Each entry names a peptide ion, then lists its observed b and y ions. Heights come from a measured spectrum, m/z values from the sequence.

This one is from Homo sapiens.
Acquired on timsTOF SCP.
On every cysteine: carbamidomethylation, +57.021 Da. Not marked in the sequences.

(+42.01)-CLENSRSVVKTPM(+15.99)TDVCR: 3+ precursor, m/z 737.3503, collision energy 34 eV
1) 995.4285|92 [y8]
2) 947.9591|76 [y16²⁺]
3) 888.9164|62 [b15²⁺]
4) 883.4378|78 [y15²⁺]
5) 826.4164|100 [y14²⁺]
6) 782.9003|97 [y13²⁺]
7) 562.2654|79 [y9²⁺]
8) 559.2181|88 [b4]
9) 549.2449|58 [y4]

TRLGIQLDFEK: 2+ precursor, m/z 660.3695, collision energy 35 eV
1) 1173.6262|34 [b10]
2) 1062.5830|21 [y9]
3) 1044.5836|42 [b9]
4) 949.4989|45 [y8]
5) 897.5153|60 [b8]
6) 782.4883|31 [b7]
7) 779.3934|28 [y6]
8) 669.4042|67 [b6]
9) 651.3348|22 [y5]
10) 541.3456|27 [b5]
11) 538.2507|45 [y4]
12) 428.2616|18 [b4]
13) 423.2238|100 [y3]
14) 371.2401|32 [b3]
15) 276.1554|78 [y2]

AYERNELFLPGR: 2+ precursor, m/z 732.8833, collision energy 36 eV
1) 1136.5735|16 [b9]
2) 1023.4894|42 [b8]
3) 831.4723|44 [y7]
4) 763.3369|34 [b6]
5) 702.4297|74 [y6]
6) 589.3456|33 [y5]
7) 520.2514|38 [b4]
8) 329.1932|100 [y3]

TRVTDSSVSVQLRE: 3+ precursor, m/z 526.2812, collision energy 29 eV
1) 1004.5371|26 [y9]
2) 933.4636|23 [b9]
3) 846.4316|36 [b8]
4) 830.4730|36 [y7]
5) 747.3632|89 [b7]
6) 731.4046|72 [y6]
7) 715.3915|12 [b13²⁺]
8) 660.3437|9 [y12²⁺]
9) 660.3311|32 [b6]
10) 644.3726|45 [y5]
11) 573.2991|32 [b5]
12) 545.3042|86 [y4]
13) 467.2354|44 [b9²⁺]
14) 458.2722|36 [b4]
15) 423.7194|54 [b8²⁺]
16) 417.2456|100 [y3]
17) 415.7402|38 [y7²⁺]
18) 366.2060|58 [y6²⁺]
19) 322.6899|76 [y5²⁺]
20) 304.1616|60 [y2]

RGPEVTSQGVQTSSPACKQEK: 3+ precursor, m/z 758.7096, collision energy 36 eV
1) 1135.5413|44 [y10]
2) 912.4534|56 [b9]
3) 860.4294|28 [y7]
4) 640.3413|53 [b6]
5) 539.2936|67 [b5]
6) 474.2344|47 [y8²⁺]
7) 456.7303|100 [b9²⁺]
8) 428.2196|58 [b8²⁺]
9) 404.2140|7 [y3]

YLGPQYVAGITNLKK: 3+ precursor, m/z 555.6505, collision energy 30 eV
1) 949.4778|30 [b9]
2) 943.5935|50 [y9]
3) 844.5251|82 [y8]
4) 773.4880|38 [y7]
5) 751.4405|65 [y14²⁺]
6) 722.3508|74 [b6]
7) 716.4665|41 [y6]
8) 694.8984|46 [y13²⁺]
9) 666.3877|53 [y12²⁺]
10) 603.3824|57 [y5]
11) 559.2875|57 [b5]
12) 502.3347|26 [y4]
13) 422.7662|100 [y8²⁺]
14) 388.2918|43 [y3]
15) 277.1547|59 [b2]
16) 275.2078|59 [y2]